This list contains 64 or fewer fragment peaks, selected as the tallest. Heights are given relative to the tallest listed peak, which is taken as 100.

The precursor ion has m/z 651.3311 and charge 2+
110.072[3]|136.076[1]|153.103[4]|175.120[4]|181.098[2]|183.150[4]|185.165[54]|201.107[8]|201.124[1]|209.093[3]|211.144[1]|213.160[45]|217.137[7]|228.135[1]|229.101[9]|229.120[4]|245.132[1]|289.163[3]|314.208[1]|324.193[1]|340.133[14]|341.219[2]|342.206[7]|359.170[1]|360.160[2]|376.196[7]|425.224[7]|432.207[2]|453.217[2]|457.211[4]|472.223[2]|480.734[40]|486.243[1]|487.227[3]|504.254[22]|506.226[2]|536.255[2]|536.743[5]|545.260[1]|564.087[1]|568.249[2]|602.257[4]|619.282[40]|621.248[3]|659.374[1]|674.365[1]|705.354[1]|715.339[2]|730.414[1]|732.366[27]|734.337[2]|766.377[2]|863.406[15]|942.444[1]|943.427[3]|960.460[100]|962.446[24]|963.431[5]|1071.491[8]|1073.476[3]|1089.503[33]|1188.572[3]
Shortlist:
* IVQ[Deamidated]PMIDQSNR (high, 99%)
Modifications: deamidation on Q3 | Molecular formula: C54H92N16O19S | Monoisotopic mass: 1300.6445 Da | Error: +2.4 ppm | Intensity explained: 83%
Assigned peaks: y1+ = 175.120 | y2+ = 289.163 | y3+ = 376.196 | y4+ = 504.254 | y5+ = 619.282 | y6+ = 732.366 | y7+ = 863.406 | y7++ = 432.207 | y8+ = 960.460 | y8++ = 480.734 | y9+ = 1089.503 | y9++ = 545.260 | y10+ = 1188.572 | b2+ = 213.160 | b3+ = 342.206 | y3-NH3+ = 359.170 | y4-H2O+ = 486.243 | y4-NH3+ = 487.227 | y5-NH3+ = 602.257 | y6-NH3+ = 715.339 | y8-H2O+ = 942.444 | y8-NH3+ = 943.427 | y8-NH3++ = 472.223 | y9-H2O+ = 1071.491 | y9-H2O++ = 536.255 | y9-NH3++ = 536.743 | b3-H2O+ = 324.193 | a2+ = 185.165 | a3+ = 314.208 | int(PM-CO) = 201.107 | int(VQ[Deamidated]-CO) = 201.124 | int(MI-CO) = 217.137 | int(PM) = 229.101 | int(VQ[Deamidated]) = 229.120 | int(MI) = 245.132 | int(MID) = 360.160 | int(VQ[Deamidated]PM) = 457.211

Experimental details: The analysed material came from Homo sapiens. Cleaved with trypsin. Peptides were fragmented with HCD.